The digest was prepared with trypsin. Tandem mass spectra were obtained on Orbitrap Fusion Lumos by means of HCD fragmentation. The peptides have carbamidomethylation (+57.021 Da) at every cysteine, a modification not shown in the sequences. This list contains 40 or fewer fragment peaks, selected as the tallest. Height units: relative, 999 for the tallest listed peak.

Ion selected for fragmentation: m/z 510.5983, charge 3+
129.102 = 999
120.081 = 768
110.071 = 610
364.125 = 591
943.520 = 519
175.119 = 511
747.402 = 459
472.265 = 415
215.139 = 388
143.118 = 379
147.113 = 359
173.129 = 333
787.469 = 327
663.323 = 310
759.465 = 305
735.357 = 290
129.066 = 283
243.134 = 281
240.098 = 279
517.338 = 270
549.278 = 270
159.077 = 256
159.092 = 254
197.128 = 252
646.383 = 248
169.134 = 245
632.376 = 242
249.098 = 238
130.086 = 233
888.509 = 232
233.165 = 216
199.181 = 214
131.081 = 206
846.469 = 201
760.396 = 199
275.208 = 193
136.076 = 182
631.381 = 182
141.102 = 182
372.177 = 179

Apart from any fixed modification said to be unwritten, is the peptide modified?
The answer is no.

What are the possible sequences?
ASLEDAPVDDLTRK
ID confidence: 99%
Not ruled out: none

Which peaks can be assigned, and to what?
129.102 y1-18, 943.520 y8, 747.402 y6, 472.265 y8^2+, 147.113 y1, 159.077 b2, 632.376 y5, 130.086 y1-17, 131.081 a2, 846.469 y7